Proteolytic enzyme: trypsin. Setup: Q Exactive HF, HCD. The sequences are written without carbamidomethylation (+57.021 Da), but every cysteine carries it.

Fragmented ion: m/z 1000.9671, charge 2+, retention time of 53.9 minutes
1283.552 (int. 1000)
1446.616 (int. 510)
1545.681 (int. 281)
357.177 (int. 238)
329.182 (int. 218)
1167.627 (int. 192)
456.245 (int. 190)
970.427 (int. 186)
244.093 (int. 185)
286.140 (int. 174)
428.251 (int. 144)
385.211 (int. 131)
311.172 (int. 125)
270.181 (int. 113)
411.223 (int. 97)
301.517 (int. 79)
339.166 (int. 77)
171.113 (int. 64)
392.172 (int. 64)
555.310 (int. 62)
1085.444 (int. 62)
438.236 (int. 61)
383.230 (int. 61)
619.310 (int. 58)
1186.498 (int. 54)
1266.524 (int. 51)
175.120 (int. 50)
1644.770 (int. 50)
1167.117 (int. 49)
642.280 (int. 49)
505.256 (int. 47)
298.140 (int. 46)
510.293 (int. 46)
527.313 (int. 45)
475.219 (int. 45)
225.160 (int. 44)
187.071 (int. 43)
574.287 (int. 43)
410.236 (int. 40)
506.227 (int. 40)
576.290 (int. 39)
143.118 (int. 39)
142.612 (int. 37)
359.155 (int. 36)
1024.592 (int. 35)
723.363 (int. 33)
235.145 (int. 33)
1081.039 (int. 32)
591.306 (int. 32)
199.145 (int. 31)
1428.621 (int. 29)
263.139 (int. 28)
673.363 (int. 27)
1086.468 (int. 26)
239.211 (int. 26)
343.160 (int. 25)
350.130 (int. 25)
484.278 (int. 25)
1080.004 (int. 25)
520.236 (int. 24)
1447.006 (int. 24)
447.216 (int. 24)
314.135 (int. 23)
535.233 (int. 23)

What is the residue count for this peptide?
Its length is 18 residues.

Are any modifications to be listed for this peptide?
No, none.

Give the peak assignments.
143.118	internal-GL-CO
171.113	internal-GL
175.120	y1
187.071	b2
199.145	internal-VV
235.145	internal-VY-CO
244.093	b3
263.139	internal-VY
270.181	internal-GLV
286.140	internal-DGL
314.135	internal-PTD
329.182	a4
339.166	b4-H2O
357.177	b4
385.211	internal-DGLV
392.172	y3
428.251	a5
438.236	b5-H2O
456.245	b5
505.256	y4
555.310	b6
576.290	y5
642.280	y11++
723.363	y6
970.427	y8
1085.444	y9
1186.498	y10
1266.524	y11-NH3
1283.552	y11
1446.616	y12
1545.681	y13
1644.770	y14

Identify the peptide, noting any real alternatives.
ADGLVVYPTDSCFALGCR 0.99

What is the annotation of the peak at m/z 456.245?
You are looking at b5 at m/z 456.245, which corresponds to the first 5 residues (ADGLV), charge 1+.

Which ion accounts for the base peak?
m/z 1283.552 represents y11, namely the last 11 residues (PTDSCFALGCR), charge 1+.

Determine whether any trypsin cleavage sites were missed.
The peptide contains none.